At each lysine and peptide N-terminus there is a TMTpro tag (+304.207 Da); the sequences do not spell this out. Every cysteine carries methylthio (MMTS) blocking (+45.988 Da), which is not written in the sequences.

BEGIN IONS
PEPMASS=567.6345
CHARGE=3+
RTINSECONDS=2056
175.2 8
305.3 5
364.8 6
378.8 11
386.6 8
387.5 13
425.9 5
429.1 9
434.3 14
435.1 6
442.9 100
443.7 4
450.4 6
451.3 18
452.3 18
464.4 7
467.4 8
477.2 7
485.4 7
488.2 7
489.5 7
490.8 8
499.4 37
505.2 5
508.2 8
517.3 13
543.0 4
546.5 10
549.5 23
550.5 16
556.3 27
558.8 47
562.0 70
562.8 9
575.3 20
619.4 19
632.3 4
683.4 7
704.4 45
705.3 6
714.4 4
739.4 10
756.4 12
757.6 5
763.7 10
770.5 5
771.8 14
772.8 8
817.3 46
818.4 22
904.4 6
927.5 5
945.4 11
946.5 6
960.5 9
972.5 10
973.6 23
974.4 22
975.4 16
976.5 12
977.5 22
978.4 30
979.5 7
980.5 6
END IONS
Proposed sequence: SINHQIESPSER
Assignment confidence: almost certain
Lower-ranked matches: none
Modified residues: only the fixed ones; Monoisotopic mass: 1699.8814 Da; Matched intensity: 39%; From protein: LIM and calponin homology domains-containing protein 1 (LIMCH1, Q9UPQ0); Species: Homo sapiens; Measured neutral mass: 1699.882 Da; Order taken from the database: S1-I2, P9-E11
What each peak is:
175.2	y1
488.2	y4
575.3	y5
704.4	y6
817.3	y7
945.4	y8
505.2	b2
619.4	b3
756.4	b4
378.8	b4++
442.9	b5++
499.4	b6++
927.5	y8-H2O
739.4	b4-NH3
705.3	y6 isotope
757.6	b4 isotope
818.4	y7 isotope
946.5	y8 isotope

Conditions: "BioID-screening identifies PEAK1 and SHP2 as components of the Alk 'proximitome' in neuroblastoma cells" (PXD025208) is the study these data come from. Sampled organism(s): Homo sapiens. Digested with trypsin. Note that the data were acquired on Orbitrap Fusion Lumos with CID fragmentation. Fragments were measured at unit resolution, so match them within 0.5 m/z.